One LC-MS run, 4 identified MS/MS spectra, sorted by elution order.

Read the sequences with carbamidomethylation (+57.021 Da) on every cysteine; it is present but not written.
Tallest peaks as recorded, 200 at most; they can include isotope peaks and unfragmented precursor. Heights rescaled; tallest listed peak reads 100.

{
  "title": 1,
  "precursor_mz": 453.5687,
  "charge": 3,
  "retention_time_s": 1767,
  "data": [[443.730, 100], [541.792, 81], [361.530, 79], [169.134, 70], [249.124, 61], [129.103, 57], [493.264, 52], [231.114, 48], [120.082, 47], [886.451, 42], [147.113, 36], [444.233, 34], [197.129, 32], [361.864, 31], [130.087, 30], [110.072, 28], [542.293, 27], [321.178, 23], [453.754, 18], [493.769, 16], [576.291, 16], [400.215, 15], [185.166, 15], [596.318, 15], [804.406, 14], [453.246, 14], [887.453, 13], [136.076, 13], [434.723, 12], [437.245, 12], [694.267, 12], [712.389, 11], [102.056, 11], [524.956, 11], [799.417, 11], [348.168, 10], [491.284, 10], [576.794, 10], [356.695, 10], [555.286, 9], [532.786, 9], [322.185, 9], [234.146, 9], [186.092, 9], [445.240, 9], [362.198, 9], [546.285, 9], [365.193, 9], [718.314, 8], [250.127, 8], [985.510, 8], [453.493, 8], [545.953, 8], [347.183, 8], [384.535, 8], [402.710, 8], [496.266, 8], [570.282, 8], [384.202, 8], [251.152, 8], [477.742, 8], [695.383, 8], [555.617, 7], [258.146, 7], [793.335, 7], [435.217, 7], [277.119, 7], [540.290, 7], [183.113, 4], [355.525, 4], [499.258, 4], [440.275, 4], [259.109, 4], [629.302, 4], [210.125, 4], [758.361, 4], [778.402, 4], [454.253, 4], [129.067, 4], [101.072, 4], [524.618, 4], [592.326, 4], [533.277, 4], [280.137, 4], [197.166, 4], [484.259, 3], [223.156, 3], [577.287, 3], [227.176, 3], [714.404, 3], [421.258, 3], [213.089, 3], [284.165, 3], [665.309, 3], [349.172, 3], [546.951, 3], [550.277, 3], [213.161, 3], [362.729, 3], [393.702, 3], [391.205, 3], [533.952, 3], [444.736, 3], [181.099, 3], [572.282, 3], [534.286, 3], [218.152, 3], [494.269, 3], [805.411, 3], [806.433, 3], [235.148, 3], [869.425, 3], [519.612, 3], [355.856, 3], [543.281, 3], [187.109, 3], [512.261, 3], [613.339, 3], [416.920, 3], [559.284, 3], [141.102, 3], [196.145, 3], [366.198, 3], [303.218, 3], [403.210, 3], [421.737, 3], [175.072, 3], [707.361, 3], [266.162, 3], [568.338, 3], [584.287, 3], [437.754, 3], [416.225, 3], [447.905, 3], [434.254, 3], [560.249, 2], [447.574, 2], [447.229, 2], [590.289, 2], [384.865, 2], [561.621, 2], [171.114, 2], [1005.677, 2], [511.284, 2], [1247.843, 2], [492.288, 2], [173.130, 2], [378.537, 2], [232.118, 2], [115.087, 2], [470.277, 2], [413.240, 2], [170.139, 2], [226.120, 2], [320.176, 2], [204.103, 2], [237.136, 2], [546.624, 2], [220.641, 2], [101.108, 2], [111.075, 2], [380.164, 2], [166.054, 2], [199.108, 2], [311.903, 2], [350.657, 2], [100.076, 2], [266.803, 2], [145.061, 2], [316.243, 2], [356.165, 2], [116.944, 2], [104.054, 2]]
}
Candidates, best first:
1. EFPVSSGSQHRK (prob. 0.99)
Chemical formula: C58H91N19O19 | Precursor mass error: +7.6 ppm | Cleavages seen: 9 of 11 | Source protein: Protein SON (SON, P18583) | Order not shown by the fragments: E1-F2, G7-S8
Identified fragments: 147.113: y_1+, 303.218: y_2+, 440.275: y_3+, 220.641: y_3++, 568.338: y_4+, 712.389: y_6+, 356.695: y_6++, 799.417: y_7+, 400.215: y_7++, 886.451: y_8+, 443.730: y_8++, 985.510: y_9+, 493.264: y_9++, 541.792: y_10++, 361.530: y_10+++, 277.119: b_2+, 129.103: y_1-H2O+, 130.087: y_1-NH3+, 391.205: y_7-H2O++, 869.425: y_8-NH3+, 434.723: y_8-H2O++, 435.217: y_8-NH3++, 484.259: y_9-H2O++, 532.786: y_10-H2O++, 533.277: y_10-NH3++, 259.109: b_2-H2O+, 356.165: b_3-H2O+, 629.302: b_6-H2O+, 102.056: a_1+, 249.124: a_2+, 145.061: int SG, 169.134: int PV-CO, 175.072: int SS, 187.109: int VS, 197.129: int PV, 101.072: imm. Q, 101.108: imm. K, 110.072: imm. H, 120.082: imm. F, 111.075: imm. H isotope, 170.139: int PV-CO isotope, 250.127: a_2+ isotope, 361.864: y_10+++ isotope, 362.198: y_10+++ 2nd isotope, 444.233: y_8++ isotope, 444.736: y_8++ 2nd isotope, 493.769: y_9++ isotope, 494.269: y_9++ 2nd isotope, 542.293: y_10++ isotope, 887.453: y_8+ isotope

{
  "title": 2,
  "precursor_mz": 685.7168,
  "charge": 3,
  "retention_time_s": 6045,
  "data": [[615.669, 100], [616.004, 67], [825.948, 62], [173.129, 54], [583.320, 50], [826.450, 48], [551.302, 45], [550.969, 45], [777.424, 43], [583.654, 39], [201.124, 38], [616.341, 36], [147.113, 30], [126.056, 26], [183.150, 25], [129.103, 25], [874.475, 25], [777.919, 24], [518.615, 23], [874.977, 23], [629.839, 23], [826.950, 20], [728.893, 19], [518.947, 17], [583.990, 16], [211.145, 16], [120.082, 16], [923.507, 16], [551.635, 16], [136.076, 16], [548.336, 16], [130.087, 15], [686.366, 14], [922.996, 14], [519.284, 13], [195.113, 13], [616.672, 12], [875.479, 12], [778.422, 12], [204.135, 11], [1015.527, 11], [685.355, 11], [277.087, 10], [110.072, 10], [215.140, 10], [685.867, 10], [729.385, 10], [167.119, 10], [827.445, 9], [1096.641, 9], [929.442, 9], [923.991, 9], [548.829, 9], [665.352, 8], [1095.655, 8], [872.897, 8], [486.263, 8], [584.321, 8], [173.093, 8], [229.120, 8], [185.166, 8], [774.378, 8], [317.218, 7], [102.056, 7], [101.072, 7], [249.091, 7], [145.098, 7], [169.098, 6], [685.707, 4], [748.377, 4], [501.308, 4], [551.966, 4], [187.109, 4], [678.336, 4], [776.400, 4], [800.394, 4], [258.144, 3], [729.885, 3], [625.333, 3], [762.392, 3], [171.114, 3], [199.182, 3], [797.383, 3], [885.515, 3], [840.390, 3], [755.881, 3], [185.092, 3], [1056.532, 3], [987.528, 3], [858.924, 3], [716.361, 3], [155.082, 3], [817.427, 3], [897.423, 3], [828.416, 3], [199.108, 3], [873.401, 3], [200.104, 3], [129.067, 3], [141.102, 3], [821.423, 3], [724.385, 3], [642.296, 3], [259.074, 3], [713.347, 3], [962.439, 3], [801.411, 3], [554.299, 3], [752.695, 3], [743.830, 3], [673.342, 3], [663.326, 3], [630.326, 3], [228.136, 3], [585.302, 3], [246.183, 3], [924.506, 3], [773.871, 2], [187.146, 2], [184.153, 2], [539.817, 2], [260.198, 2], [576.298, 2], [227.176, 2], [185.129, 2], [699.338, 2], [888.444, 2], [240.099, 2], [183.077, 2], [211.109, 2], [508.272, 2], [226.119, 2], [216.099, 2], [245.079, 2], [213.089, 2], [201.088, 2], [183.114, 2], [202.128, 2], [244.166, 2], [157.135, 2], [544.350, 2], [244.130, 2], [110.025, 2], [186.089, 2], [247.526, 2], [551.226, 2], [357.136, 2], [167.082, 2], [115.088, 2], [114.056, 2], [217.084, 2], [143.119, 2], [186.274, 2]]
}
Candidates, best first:
1. PLPPPPPGSLSRTQEPSLGK (prob. 0.90)
Chemical formula: C92H151N25O28 | Precursor mass error: +6.1 ppm | Cleavages seen: 9 of 19 | Source protein: Sterol O-acyltransferase 2 (SOAT2, O75908) | Order not shown by the fragments: P1-L2, P7-E15, P16-S17
Identified fragments: 147.113: y_1+, 204.135: y_2+, 317.218: y_3+, 501.308: y_5+, 728.893: y_14++, 777.424: y_15++, 825.948: y_16++, 874.475: y_17++, 583.320: y_17+++, 922.996: y_18++, 615.669: y_18+++, 211.145: b_2+, 129.103: y_1-H2O+, 130.087: y_1-NH3+, 187.109: y_2-NH3+, 183.150: a_2+, 258.144: int GSL, 101.072: imm. Q, 102.056: imm. E, 184.153: a_2+ isotope, 583.654: y_17+++ isotope, 583.990: y_17+++ 2nd isotope, 584.321: y_17+++ 3rd isotope, 616.004: y_18+++ isotope, 616.341: y_18+++ 2nd isotope, 616.672: y_18+++ 3rd isotope, 777.919: y_15++ isotope, 778.422: y_15++ 2nd isotope, 826.450: y_16++ isotope, 826.950: y_16++ 2nd isotope, 827.445: y_16++ 3rd isotope, 874.977: y_17++ isotope, 875.479: y_17++ 2nd isotope

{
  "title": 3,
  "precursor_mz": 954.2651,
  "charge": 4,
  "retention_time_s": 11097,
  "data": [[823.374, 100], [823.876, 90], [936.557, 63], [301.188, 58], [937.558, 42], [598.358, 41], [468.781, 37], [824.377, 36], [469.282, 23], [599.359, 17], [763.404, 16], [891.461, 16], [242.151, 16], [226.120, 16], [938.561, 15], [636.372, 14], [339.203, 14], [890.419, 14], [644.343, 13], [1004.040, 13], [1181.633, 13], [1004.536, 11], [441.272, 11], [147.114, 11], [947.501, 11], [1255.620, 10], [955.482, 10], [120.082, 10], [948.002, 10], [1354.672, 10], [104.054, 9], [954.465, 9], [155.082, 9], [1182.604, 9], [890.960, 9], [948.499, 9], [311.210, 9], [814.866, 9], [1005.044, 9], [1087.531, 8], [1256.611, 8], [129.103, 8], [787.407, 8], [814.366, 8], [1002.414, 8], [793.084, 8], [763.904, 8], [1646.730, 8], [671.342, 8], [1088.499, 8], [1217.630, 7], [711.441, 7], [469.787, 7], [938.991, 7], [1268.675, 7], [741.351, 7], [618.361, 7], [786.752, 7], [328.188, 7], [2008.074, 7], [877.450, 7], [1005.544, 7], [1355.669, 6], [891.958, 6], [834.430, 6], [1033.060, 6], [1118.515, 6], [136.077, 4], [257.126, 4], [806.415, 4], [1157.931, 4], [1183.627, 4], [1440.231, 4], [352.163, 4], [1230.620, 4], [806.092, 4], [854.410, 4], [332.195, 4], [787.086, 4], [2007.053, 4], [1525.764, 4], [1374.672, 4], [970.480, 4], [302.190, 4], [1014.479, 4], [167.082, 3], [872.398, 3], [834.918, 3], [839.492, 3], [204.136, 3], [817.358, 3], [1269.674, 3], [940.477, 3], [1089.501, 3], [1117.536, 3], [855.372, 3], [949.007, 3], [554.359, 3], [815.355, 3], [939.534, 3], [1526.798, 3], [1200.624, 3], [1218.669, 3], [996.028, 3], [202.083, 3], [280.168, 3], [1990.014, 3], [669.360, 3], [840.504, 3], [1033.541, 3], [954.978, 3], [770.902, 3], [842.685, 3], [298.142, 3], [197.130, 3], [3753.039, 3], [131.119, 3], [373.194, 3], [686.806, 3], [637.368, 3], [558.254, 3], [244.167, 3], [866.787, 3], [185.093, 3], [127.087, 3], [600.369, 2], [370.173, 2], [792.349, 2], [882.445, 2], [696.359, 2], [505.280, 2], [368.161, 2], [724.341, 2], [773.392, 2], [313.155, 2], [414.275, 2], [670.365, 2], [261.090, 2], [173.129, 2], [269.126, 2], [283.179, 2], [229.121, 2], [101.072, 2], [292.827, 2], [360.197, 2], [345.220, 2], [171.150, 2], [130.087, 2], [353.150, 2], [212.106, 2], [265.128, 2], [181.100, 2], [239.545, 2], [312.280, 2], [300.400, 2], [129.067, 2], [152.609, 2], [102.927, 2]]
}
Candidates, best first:
1. LQMEQQQQLQQRQILLGPNTGLSGGMPGALPSLPGK (prob. 0.90)
Chemical formula: C164H277N49O51S2 | Precursor mass error: +7.4 ppm | Cleavages seen: 18 of 35 | Source protein: Mitochondrial import receptor subunit TOM22 homolog (TOMM22, Q9NS69) | Order not shown by the fragments: L1-Q2, E4-Q8, L9-Q10, Q11-Q13, G17-L22, G24-M26, G28-A29, P31-S32
Identified fragments: 147.114: y_1+, 204.136: y_2+, 301.188: y_3+, 414.275: y_4+, 598.358: y_6+, 711.441: y_7+, 839.492: y_9+, 936.557: y_10+, 468.781: y_10++, 1181.633: y_13+, 1268.675: y_14+, 242.151: b_2+, 373.194: b_3+, 1014.479: b_8+, 1255.620: b_10+, 834.430: b_13++, 890.960: b_14++, 947.501: b_15++, 2007.053: b_16+, 1004.040: b_16++, 129.103: y_1-H2O+, 130.087: y_1-NH3+, 283.179: y_3-H2O+, 882.445: b_14-NH3++, 938.991: b_15-NH3++, 202.083: int SGG, 226.120: int PGA, 269.126: int GPN, 313.155: int PNT, 339.203: int PGAL, 370.173: int GPNT, 101.072: imm. Q, 104.054: imm. M, 302.190: y_3+ isotope, 469.282: y_10++ isotope, 469.787: y_10++ 2nd isotope, 599.359: y_6+ isotope, 891.461: b_14++ isotope, 891.958: b_14++ 2nd isotope, 937.558: y_10+ isotope, 938.561: y_10+ 2nd isotope, 948.002: b_15++ isotope, 948.499: b_15++ 2nd isotope, 949.007: b_15++ 3rd isotope, 1004.536: b_16++ isotope, 1005.044: b_16++ 2nd isotope, 1005.544: b_16++ 3rd isotope, 1269.674: y_14+ isotope

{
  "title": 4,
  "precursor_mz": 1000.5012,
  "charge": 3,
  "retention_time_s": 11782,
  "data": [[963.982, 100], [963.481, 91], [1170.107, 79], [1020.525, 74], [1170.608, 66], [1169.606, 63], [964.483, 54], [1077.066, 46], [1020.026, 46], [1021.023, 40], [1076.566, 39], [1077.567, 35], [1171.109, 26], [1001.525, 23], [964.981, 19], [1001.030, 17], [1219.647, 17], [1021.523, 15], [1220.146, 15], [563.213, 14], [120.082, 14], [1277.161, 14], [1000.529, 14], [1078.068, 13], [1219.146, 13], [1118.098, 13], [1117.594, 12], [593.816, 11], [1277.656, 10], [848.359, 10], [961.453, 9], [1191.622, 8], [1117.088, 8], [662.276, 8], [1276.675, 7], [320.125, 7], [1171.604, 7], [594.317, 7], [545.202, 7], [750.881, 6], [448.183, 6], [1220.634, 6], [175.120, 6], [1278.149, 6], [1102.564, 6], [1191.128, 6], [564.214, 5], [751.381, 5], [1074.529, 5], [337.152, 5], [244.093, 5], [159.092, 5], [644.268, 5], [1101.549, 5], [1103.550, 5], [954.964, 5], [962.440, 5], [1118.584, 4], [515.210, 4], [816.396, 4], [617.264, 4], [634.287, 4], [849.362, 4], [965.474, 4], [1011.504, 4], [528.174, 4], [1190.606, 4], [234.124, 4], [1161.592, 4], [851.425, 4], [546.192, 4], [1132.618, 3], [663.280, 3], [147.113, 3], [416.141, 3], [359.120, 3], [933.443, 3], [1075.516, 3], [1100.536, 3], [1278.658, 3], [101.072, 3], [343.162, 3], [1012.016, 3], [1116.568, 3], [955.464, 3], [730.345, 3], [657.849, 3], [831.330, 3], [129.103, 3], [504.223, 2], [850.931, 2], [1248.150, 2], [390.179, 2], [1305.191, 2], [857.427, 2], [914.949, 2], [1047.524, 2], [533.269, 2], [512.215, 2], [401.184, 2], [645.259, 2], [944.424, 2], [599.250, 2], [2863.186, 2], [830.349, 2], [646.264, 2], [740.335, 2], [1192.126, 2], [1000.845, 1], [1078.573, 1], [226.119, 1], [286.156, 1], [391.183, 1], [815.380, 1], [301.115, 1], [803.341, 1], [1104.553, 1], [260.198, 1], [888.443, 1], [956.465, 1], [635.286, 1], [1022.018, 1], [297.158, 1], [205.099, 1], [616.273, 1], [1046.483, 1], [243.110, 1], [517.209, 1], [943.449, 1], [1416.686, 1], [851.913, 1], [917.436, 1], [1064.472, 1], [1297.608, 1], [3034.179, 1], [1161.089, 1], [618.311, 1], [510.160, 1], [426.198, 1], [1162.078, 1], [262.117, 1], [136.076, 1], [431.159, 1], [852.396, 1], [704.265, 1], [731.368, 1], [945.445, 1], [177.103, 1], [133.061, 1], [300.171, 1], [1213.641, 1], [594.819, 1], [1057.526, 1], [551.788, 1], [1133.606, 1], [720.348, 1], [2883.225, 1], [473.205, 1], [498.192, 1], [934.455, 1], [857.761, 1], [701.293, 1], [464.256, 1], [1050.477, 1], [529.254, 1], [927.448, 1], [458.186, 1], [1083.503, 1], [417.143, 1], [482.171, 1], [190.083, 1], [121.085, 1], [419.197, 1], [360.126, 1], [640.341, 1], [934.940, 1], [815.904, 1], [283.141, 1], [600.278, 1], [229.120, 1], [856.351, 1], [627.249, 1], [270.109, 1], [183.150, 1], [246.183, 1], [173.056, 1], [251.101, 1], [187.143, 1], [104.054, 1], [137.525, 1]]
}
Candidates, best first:
1. FGDQDVWILPQAEWQPGETLRGTAER (prob. 0.99)
Chemical formula: C134H199N37O42 | Precursor mass error: +8.1 ppm | Cleavages seen: 15 of 25 | Source protein: Large ribosomal subunit protein mL46 (MRPL46, Q9H2W6) | Order not shown by the fragments: F1-G2, A12-E13, P16-R21, G22-E25
Identified fragments: 175.120: y_1+, 533.269: y_5+, 593.816: y_11++, 657.849: y_12++, 750.881: y_13++, 850.931: y_15++, 914.949: y_16++, 963.481: y_17++, 1020.026: y_18++, 1076.566: y_19++, 1169.606: y_20++, 1219.146: y_21++, 1276.675: y_22++, 205.099: b_2+, 320.125: b_3+, 448.183: b_4+, 563.213: b_5+, 662.276: b_6+, 848.359: b_7+, 961.453: b_8+, 1074.529: b_9+, 286.156: y_2-H2O+, 954.964: y_17-NH3++, 1011.504: y_18-NH3++, 1161.089: y_20-NH3++, 431.159: b_4-NH3+, 545.202: b_5-H2O+, 546.192: b_5-NH3+, 644.268: b_6-H2O+, 645.259: b_6-NH3+, 830.349: b_7-H2O+, 831.330: b_7-NH3+, 943.449: b_8-H2O+, 944.424: b_8-NH3+, 177.103: a_2+, 634.287: a_6+, 173.056: int GD, 226.119: int PQ, 244.093: int DQ, 283.141: int QPG, 297.158: int PQA, 300.171: int WI, 301.115: int GDQ, 343.162: int QDV, 359.120: int DQD, 401.184: int DVW, 416.141: int GDQD, 426.198: int PQAE, 740.335: int PQAEWQ, 101.072: imm. Q, 120.082: imm. F, 159.092: imm. W, 121.085: imm. F isotope, 360.126: int DQD isotope, 417.143: int GDQD isotope, 564.214: b_5+ isotope, 594.317: y_11++ isotope, 594.819: y_11++ 2nd isotope, 635.286: a_6+ isotope, 663.280: b_6+ isotope, 751.381: y_13++ isotope, 849.362: b_7+ isotope, 955.464: y_17-NH3++ isotope, 963.982: y_17++ isotope, 964.483: y_17++ 2nd isotope, 964.981: y_17++ 3rd isotope, 1020.525: y_18++ isotope, 1021.023: y_18++ 2nd isotope, 1021.523: y_18++ 3rd isotope, 1077.066: y_19++ isotope, 1077.567: y_19++ 2nd isotope, 1078.068: y_19++ 3rd isotope, 1170.107: y_20++ isotope, 1170.608: y_20++ 2nd isotope, 1171.109: y_20++ 3rd isotope, 1219.647: y_21++ isotope, 1220.146: y_21++ 2nd isotope

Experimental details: Derived from Homo sapiens. Recorded for this sample: method: Q Exactive, LC-MS/MS. Peptides were generated by digestion with trypsin. Acquired with HCD fragmentation.